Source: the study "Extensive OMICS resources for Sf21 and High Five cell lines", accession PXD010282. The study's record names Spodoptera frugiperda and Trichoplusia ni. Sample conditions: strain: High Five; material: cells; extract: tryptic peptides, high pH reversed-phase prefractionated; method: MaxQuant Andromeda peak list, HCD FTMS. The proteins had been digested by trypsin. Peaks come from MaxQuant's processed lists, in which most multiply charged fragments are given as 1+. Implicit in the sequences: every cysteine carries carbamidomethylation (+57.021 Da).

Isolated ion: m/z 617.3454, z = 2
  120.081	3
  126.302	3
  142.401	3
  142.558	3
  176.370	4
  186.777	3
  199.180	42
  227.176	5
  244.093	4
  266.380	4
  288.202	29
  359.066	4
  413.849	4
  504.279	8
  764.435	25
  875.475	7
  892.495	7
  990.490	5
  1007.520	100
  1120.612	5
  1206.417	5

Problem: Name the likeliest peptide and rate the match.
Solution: LIDQFLTDLR
Chance of being right: 99%
Other candidates: none close

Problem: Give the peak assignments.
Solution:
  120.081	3 imm F
  126.302	3 ?
  142.401	3 ?
  142.558	3 ?
  176.370	4 ?
  186.777	3 ?
  199.180	42 a(2)
  227.176	5 b(2)
  244.093	4 DQ internal
  266.380	4 ?
  288.202	29 y(2)
  359.066	4 ?
  413.849	4 ?
  504.279	8 y(4)
  764.435	25 y(6)
  875.475	7 y(7)-NH3
  892.495	7 y(7)
  990.490	5 y(8)-NH3
  1007.520	100 y(8)
  1120.612	5 y(9)
  1206.417	5 ?